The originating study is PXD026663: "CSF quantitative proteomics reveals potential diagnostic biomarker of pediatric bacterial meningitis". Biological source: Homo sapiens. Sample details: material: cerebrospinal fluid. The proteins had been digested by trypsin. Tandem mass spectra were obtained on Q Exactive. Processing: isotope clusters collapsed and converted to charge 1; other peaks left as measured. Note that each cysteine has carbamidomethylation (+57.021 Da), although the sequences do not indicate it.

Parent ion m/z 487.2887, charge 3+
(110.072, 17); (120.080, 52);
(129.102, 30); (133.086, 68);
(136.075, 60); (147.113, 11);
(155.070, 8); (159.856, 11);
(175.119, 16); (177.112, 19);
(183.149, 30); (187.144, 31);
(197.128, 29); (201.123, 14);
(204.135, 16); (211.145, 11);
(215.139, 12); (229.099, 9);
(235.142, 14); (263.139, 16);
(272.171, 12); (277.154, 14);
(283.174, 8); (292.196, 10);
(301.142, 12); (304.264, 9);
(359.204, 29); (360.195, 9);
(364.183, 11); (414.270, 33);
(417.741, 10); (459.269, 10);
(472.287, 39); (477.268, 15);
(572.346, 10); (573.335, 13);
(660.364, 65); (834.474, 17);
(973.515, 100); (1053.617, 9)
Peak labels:
* 136.075 = immonium Y
* 175.119 = y1
* 187.144 = a2
* 197.128 = b2-H2O
* 215.139 = b2
* 272.171 = y2
* 359.204 = y3
* 364.183 = TVY internal
* 472.287 = y4
* 477.268 = b4
* 572.346 = b5-H2O
* 573.335 = y5
* 660.364 = y6
Possible peptides:
- ITVYLPLSTISPR (almost certain, 99%)
Modified residues: none
Elemental formula: C68H114N16O19
Theoretical neutral mass: 1458.8446 Da
Error: -0.2 ppm
Explained intensity: 38%
Backbone bonds with an ion: 8 of 12
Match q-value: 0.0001
Residues whose order the peaks leave open: I1-T2, V3-Y4, L5-L7